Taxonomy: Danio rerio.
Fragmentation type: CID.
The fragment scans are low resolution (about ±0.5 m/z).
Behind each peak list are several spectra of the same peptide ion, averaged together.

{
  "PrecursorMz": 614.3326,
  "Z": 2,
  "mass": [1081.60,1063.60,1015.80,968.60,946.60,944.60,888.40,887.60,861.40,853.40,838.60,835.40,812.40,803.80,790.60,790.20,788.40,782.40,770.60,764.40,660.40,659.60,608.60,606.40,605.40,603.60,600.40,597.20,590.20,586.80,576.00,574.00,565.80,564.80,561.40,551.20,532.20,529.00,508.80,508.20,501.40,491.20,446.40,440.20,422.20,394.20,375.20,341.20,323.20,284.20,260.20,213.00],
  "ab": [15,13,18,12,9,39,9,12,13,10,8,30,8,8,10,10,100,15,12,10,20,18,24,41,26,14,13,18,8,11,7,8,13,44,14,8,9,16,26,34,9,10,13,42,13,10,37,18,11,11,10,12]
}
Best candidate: [Acetyl]-GLAGVENVADLK
How sure: 99%
Modified residues: acetylation on the N-terminus | Matched intensity: 58%
Peaks accounted for: 213.00 = b2; 260.20 = y2; 284.20 = b3; 323.20 = b4-H2O; 341.20 = b4; 375.20 = y3; 422.20 = b5-H2O; 440.20 = b5; 446.40 = y4; 508.20 = y10++; 551.20 = b6-H2O; 564.80 = y11++; 605.40 = precursor-H2O++; 764.40 = b8-H2O; 782.40 = b8; 788.40 = y7; 835.40 = b9-H2O; 853.40 = b9; 887.60 = y8; 888.40 = y8 iso1; 944.60 = y9; 968.60 = b10; 1063.60 = b11-H2O; 1081.60 = b11